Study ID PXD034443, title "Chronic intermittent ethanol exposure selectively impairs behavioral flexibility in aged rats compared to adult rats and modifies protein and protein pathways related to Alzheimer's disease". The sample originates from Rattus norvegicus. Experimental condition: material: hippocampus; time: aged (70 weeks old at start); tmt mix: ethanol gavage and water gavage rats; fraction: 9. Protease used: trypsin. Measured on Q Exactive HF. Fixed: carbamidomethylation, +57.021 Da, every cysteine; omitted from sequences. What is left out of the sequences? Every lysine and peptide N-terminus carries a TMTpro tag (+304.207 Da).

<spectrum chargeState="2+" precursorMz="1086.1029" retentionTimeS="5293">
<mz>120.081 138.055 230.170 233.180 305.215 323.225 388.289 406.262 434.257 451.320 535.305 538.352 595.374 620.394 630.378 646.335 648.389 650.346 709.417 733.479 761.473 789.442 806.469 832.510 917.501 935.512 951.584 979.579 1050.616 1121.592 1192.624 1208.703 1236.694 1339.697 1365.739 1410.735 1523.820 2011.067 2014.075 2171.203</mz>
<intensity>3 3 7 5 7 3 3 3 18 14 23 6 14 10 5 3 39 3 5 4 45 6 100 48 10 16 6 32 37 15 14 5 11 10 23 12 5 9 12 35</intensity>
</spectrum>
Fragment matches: {"y1 +K": 451.320, "y2 +S": 538.352, "y3 +G": 595.374, "y4 +N": 709.417, "y5 +P": 806.469, "y6 +E": 935.512, "y7 +W": 1121.592, "y8 +A": 1192.624, "y9 +F": 1339.697, "y10 +A": 1410.735, "y11 +I": 1523.820, "b1 +E": 434.257, "b2 +T": 535.305, "b3 +I": 648.389, "b4 +I": 761.473, "b5 +A": 832.510, "b6 +F": 979.579, "b7 +A": 1050.616, "b8 +W": 1236.694, "b9 +E": 1365.739, "y5-NH3": 789.442, "y6-H2O": 917.501, "b3-H2O": 630.378, "a1": 406.262, "a3": 620.394, "a4": 733.479, "a6": 951.584, "a8": 1208.703, "precursor": 2171.203, "immonium F": 120.081, "cleaved tag": 305.215}
Ranked matches:
1. ETIIAFAWEPNGSK	firm, 99%
Molecular formula: C88[13C]14H157N19[15N]4O28 | Mass error: -0.3 ppm | Matched intensity: 92% | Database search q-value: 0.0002 | Organism: Rattus norvegicus